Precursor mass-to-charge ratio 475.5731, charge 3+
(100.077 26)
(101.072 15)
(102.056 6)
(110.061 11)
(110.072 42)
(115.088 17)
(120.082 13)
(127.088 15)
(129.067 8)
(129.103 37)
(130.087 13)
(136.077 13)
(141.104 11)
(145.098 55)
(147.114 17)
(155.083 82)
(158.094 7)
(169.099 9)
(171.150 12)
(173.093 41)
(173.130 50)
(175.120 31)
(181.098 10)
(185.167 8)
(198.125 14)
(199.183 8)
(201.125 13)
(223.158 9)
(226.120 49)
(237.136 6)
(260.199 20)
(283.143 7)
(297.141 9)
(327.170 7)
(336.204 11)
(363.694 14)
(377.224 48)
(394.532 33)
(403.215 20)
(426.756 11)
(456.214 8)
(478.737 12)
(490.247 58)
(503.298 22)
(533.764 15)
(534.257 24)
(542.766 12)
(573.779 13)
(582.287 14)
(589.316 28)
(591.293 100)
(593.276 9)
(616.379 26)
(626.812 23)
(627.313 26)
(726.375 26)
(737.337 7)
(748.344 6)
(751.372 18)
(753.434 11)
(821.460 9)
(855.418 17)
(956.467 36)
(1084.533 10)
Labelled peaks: 175.120 y1 | 403.215 y3 | 490.247 y4 | 589.316 y5 | 726.375 y6 | 363.694 y6++ | 855.418 y7 | 956.467 y8 | 478.737 y8++ | 1084.533 y9 | 542.766 y9++ | 591.293 y10++ | 394.532 y10+++ | 626.812 y11++ | 173.093 b2 | 158.094 y1-NH3 | 533.764 y9-H2O++ | 534.257 y9-NH3++ | 582.287 y10-H2O++ | 155.083 b2-H2O | 226.120 b3-H2O | 145.098 a2 | 141.104 AP-CO internal | 169.099 AP internal | 237.136 HV internal | 327.170 PQT internal | 456.214 PQTQ(deam) internal | 101.072 imm. Q | 110.072 imm. H | 627.313 y11++ iso1
Sequences that fit: {"ATAPQTQ(deam)HVSPMR": "99%"}
PTMs: deamidation on Q7; Monoisotopic mass: 1423.6878 Da; Precursor mass error: +6.8 ppm; Share of listed intensity explained: 61%; Bond coverage: 10 of 12; Residues whose order the peaks leave open: A1-T2, P11-M12

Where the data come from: Organism of origin: Homo sapiens. Experimental condition: material: cell line; strain: IOSE397. The enzyme used for digestion was trypsin. Peptide fragmentation: HCD.